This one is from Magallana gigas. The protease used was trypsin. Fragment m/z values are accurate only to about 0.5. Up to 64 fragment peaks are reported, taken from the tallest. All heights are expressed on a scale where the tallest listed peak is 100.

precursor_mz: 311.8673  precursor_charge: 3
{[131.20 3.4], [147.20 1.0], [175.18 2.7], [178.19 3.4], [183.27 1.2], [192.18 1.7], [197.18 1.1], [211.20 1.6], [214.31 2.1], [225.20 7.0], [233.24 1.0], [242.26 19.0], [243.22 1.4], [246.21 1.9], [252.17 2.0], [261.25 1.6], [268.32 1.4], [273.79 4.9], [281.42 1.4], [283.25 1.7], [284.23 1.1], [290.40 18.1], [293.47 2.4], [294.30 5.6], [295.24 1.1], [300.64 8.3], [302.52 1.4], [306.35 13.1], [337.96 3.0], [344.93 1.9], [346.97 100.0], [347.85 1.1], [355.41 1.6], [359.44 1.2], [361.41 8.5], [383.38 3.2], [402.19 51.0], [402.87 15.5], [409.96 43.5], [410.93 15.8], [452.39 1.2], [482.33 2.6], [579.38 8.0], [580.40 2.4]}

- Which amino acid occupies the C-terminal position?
  K, lysine.

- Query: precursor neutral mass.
  M = (m/z − 1.00728) × 3 = 932.580 Da.

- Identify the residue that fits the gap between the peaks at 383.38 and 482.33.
  The residue mass of valine (V) is 99.07, which matches the gap of 98.95.

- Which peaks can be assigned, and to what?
  y6++ 346.97
b2+ 242.26
y5++ 290.40
y5+ 579.38
b2-NH3+ 225.20
y3+ 383.38
y4+ 482.33
y5+ isotope 580.40
a2+ 214.31

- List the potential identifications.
  LQLPVHVK [firm, 99%]

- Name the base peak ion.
  m/z 346.97 is y6++: the last 6 residues (LPVHVK), charge 2+.

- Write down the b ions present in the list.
  b2.

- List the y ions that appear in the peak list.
  y3, y4, y5 and y6.